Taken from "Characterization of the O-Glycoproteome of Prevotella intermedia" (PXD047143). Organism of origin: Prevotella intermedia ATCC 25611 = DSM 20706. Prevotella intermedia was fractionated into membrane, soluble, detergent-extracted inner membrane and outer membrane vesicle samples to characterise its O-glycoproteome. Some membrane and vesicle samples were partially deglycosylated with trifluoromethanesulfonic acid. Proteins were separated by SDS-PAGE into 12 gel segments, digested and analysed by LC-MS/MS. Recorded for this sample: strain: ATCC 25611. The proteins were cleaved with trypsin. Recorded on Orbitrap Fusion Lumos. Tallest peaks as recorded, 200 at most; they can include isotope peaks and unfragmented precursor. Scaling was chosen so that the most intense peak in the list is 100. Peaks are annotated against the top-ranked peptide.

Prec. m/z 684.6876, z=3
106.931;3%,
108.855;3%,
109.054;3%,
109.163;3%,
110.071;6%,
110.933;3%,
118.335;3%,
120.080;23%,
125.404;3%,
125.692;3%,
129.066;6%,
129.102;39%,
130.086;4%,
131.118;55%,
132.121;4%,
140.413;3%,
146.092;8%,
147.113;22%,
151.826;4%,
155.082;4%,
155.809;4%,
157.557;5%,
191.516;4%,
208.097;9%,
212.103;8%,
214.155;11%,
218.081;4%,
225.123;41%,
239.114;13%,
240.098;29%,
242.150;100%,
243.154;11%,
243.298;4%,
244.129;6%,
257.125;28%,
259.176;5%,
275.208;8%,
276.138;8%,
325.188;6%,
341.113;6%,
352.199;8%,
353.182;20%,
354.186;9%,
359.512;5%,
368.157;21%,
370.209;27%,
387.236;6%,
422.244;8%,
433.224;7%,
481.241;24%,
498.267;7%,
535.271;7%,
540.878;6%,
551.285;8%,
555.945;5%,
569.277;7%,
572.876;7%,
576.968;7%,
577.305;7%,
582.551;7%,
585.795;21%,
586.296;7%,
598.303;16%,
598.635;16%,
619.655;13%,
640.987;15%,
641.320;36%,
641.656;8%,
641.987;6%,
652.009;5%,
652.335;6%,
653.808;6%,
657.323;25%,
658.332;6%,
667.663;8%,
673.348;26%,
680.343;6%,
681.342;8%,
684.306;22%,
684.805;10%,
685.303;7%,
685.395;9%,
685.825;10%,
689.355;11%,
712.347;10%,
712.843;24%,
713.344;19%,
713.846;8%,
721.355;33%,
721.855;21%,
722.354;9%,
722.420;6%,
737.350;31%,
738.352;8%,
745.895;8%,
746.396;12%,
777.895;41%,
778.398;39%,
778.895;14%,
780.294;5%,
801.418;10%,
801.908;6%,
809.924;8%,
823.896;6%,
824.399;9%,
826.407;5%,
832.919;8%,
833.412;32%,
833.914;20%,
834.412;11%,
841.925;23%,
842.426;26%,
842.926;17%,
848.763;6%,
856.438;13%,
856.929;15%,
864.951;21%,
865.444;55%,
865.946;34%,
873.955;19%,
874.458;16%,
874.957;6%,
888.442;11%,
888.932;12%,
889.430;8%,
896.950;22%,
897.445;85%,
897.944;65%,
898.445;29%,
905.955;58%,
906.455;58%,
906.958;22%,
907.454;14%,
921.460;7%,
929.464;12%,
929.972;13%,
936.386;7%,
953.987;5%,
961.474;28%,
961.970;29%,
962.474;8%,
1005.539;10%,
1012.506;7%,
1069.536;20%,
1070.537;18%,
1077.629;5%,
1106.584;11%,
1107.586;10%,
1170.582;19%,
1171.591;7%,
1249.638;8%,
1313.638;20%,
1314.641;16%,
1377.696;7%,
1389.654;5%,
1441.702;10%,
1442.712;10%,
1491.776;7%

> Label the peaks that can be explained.
120.080 immonium F, 129.102 y1-H2O, 130.086 y1-NH3, 147.113 y1, 214.155 a2, 225.123 b2-NH3, 242.150 b2, 243.154 b2 iso1, 257.125 int. QQ, 275.208 y2, 276.138 int. M[Oxidation]K, 352.199 b3-H2O, 353.182 b3-NH3, 354.186 b3-NH3 iso1, 370.209 b3, 422.244 y3, 433.224 y7++, 481.241 b4-NH3, 498.267 b4, 535.271 y9++, 551.285 y4, 585.795 y10++, 586.296 y10++ iso1, 657.323 y11++, 673.348 y6-CH4SO, 689.355 y12-CH4SO++, 712.347 y12-H2O++, 712.843 y12-NH3++, 713.344 y12-NH3++ iso1, 713.846 y12-NH3++ iso2, 721.355 y12++, 721.855 y12++ iso1, 722.354 y12++ iso2, 737.350 y6, 738.352 y6 iso1, 745.895 y13-CH4SO++, 746.396 y13-CH4SO++ iso1, 777.895 y13++, 778.398 y13++ iso1, 778.895 y13++ iso2, 809.924 y14-CH4SO++, 832.919 y14-H2O++, 833.412 y14-NH3++, 833.914 y14-NH3++ iso1, 834.412 y14-NH3++ iso2, 841.925 y14++, 842.426 y14++ iso1, 842.926 y14++ iso2, 865.444 y7, 873.955 y15-CH4SO++, 874.458 y15-CH4SO++ iso1, 874.957 y15-CH4SO++ iso2, 896.950 y15-H2O++, 897.445 y15-NH3++, 897.944 y15-NH3++ iso1, 898.445 y15-NH3++ iso2, 905.955 y15++, 906.455 y15++ iso1, 906.958 y15++ iso2, 907.454 y15++ iso3, 961.474 y16-NH3++, 961.970 y16-NH3++ iso1, 962.474 y16-NH3++ iso2, 1005.539 y9-CH4SO, 1012.506 y8, 1069.536 y9, 1070.537 y9 iso1, 1106.584 y10-CH4SO, 1107.586 y10-CH4SO iso1, 1170.582 y10, 1171.591 y10 iso1, 1249.638 y11-CH4SO, 1313.638 y11, 1314.641 y11 iso1, 1377.696 y12-CH4SO, 1441.702 y12, 1442.712 y12 iso1

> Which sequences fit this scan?
LQQQLQE[Methyl]TGFKGEEM[Oxidation]KK
Assignment confidence: 90%

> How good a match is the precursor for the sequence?
Error +2.5 ppm vs. calculated m/z 684.6859.

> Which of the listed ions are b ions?
b2, b3 and b4.

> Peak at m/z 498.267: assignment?
The identity of the m/z 498.267 peak is b4: the first 4 residues (LQQQ), charge 1+.

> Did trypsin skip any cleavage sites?
Missed cleavages: 2; C-terminal to K11 and K16.